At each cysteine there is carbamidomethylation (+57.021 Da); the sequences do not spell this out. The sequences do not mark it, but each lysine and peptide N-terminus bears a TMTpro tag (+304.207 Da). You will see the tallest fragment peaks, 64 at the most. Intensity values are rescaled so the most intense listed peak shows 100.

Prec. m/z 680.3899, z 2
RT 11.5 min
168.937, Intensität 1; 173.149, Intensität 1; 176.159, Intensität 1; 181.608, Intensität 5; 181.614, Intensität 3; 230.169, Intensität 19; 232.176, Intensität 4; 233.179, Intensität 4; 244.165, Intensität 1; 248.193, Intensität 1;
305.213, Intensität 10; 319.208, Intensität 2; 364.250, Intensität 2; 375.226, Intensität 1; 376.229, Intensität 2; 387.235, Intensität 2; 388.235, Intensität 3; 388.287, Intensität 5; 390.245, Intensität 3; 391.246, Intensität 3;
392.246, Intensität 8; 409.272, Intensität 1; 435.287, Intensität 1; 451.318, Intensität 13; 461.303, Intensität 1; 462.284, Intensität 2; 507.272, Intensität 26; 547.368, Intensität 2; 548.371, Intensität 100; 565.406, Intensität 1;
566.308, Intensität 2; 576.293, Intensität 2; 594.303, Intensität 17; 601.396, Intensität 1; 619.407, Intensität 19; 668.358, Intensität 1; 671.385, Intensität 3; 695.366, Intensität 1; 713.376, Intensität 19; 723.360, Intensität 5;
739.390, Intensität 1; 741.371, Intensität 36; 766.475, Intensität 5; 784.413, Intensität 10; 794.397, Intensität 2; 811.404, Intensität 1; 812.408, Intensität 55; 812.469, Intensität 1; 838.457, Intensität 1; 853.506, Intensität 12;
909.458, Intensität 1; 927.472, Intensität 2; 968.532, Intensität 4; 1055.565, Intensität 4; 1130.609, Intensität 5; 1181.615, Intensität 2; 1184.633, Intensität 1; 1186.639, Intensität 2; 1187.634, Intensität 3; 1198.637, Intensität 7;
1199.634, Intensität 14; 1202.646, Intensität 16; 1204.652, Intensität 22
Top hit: SDSFAPK
Match probability: 99%
Modified residues: only the fixed ones
Chemical formula: C49[13C]14H100N10[15N]4O18
Calculated monoisotopic mass: 1358.7691 Da
Mass error: -2.8 ppm
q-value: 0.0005
Observed mass: 1358.765 Da
Order not shown by the fragments: none
Matched peaks: intact tag at 305.213 | a1+ at 364.250 | y4-NH3++ at 375.226 | b1+ at 392.246 | y1+ at 451.318 | b2+ at 507.272 | y2+ at 548.371 | a3+ at 566.308 | b3-H2O+ at 576.293 | b3+ at 594.303 | y3-H2O+ at 601.396 | y3+ at 619.407 | p-H2O++ at 671.385 | a4+ at 713.376 | b4-H2O+ at 723.360 | b4+ at 741.371 | y4+ at 766.475 | a5+ at 784.413 | b5-H2O+ at 794.397 | b5+ at 812.408 | y5+ at 853.506 | b6+ at 909.458 | y6+ at 968.532

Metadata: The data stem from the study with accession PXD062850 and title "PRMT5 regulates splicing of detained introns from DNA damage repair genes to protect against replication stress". Derived from Homo sapiens. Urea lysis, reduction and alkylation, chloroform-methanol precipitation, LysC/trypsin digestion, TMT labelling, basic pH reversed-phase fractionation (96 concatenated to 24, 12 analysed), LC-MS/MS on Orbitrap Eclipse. Experimental condition: material: Merkel cell carcinoma cells. Enzymatic digestion was performed using trypsin. Spectra were acquired by HCD fragmentation; the instrument was Orbitrap Eclipse.